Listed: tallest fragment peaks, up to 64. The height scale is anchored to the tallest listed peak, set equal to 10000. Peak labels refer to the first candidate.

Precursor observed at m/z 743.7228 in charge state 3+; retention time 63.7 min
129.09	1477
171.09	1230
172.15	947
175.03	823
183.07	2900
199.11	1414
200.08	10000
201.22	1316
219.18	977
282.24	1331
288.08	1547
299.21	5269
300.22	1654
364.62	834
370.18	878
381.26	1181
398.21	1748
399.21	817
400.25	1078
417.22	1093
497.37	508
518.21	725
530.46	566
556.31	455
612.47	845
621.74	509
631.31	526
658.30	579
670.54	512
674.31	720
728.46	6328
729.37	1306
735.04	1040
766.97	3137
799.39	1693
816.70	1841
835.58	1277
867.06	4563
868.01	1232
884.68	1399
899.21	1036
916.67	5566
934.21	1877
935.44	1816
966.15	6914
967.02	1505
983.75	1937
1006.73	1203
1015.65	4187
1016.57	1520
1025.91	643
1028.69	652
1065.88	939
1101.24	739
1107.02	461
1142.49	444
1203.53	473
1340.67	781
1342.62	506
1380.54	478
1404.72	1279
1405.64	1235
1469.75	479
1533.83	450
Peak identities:
175.03  y1
288.08  y2
417.22  y3
530.46  y4
631.31  y5
728.46  y6
364.62  y6(2+)
799.39  y7
1142.49  y10
1404.72  y12
766.97  y13(2+)
816.70  y14(2+)
867.06  y15(2+)
916.67  y16(2+)
966.15  y17(2+)
1015.65  y18(2+)
200.08  b2
299.21  b3
398.21  b4
497.37  b5
1006.73  y18-H2O(2+)
183.07  b2-NH3
282.24  b3-NH3
381.26  b4-NH3
370.18  a4
400.25  y7(2+) or y3-NH3
729.37  y6+i
1405.64  y12+i
Peptide matches: {"AQVVVTVKDM(+15.99)NDNAPTIEIR": 0.99}
Monoisotopic mass: 2228.1471 Da | Bonds covered: 15 of 19 | Taxon: Mus musculus

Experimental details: Sample origin: Mus musculus. Conditions of this sample: strain: Swiss; material: brain synaptic membrane fraction; time: postnatal day 15. The proteins underwent trypsin digestion. MS instrument: Orbitrap Fusion | fragmentation: HCD. Expect fragment mass errors of up to 0.5 m/z.